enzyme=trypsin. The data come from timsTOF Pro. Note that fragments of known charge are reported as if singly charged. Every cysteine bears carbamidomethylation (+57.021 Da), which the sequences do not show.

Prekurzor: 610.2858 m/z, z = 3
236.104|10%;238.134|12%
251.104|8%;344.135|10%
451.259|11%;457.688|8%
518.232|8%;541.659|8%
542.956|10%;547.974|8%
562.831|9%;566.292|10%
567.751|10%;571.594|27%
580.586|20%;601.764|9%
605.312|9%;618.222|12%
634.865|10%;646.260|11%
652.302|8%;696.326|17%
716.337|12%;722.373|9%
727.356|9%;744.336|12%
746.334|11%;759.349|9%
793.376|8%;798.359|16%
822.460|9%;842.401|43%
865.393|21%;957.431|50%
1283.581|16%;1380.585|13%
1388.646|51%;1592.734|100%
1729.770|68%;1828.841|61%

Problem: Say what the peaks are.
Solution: {"y3": 451.259, "y4": 566.292, "y6": 842.401, "y7": 957.431, "y11": 1388.646, "y13": 1592.734, "y14": 1729.770, "y14(2+)": 865.393, "b7": 744.336, "y10-18": 1283.581, "y12-18(2+)": 759.349, "a7": 716.337, "precursor": 1828.841}

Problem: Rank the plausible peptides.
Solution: VHGFSSEKDFEDYIR
Posterior probability: 99%
Could also be: n/a

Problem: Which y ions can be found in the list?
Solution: y3, y4, y6, y7, y11, y13 and y14.